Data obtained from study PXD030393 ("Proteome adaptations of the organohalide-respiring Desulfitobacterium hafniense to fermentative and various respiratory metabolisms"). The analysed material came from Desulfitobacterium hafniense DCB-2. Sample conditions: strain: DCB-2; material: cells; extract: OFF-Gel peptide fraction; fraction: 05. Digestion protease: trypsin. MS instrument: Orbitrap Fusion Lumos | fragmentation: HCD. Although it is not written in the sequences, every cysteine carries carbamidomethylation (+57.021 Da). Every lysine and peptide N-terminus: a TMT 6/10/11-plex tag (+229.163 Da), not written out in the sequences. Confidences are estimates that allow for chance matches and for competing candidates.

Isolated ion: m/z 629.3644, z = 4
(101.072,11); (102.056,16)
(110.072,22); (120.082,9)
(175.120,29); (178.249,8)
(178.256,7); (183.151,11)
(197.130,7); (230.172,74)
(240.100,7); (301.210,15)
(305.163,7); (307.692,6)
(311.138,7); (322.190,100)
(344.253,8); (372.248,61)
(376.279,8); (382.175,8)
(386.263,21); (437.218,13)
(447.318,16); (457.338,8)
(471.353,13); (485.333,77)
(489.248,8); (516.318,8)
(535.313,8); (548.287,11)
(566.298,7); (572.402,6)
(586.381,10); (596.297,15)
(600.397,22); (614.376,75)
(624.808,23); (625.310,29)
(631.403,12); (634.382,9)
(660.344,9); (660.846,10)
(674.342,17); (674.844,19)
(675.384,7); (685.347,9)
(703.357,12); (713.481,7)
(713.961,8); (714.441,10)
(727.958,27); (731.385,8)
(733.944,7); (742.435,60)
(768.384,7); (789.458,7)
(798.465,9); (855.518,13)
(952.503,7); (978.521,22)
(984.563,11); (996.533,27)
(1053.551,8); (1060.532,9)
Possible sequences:
1) AALEQLELKPIM(ox)H(ox)LDFR (prob. 0.40)
Measured neutral mass: 2513.428 Da
Fragment annotation:
101.072	imm(Q)
102.056	imm(E)
110.072	imm(H)
120.082	imm(F)
175.120	y1
230.172	tag ion
301.210	b1
305.163	y2-NH3
322.190	y2
344.253	a2
372.248	b2
382.175	int(H(ox)LD)
437.218	y3
457.338	a3
471.353	int(LK)
485.333	b3
586.381	a4
600.397	int(ELK)
614.376	b4
685.347	y5-H2O
703.357	y5
713.481	int(LELK)
714.441	a5
727.958	b9²⁺
742.435	b5
855.518	b6
984.563	b7
996.533	y8-CH4SO
1060.532	y8